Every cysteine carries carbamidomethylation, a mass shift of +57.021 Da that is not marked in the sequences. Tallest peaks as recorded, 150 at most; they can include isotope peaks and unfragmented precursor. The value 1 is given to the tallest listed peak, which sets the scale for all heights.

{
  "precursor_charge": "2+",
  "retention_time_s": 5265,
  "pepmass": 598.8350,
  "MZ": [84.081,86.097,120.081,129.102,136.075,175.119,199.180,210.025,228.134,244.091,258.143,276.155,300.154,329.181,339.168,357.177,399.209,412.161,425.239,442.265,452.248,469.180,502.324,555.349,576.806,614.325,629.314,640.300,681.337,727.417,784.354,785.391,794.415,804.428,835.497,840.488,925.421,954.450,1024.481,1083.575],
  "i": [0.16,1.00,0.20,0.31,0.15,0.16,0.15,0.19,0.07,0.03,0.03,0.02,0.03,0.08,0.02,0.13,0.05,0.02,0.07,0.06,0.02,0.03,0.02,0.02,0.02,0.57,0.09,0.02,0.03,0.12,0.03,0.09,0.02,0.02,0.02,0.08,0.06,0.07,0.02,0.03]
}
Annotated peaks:
imm. L/I: 86.10
y1: 175.12
b3: 228.13
int(GGE): 244.09
int(GEL): 300.15
a4: 329.18
b4-H2O: 339.17
b4: 357.18
b5-H2O: 452.25
y5: 614.33
y7: 840.49
y10: 1083.58
Possible identities:
1) LGGELLPQVDR (prob. 0.99)
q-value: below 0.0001
Protein: HECT-type E3 ubiquitin transferase (eel-1, U4PBY0)
Position in protein: 3483-3493

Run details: Sample species: Caenorhabditis elegans. Conditions of this sample: material: whole worms; extract: tryptic digest of worm lysate. Protease: trypsin. The spectra were recorded on Q Exactive.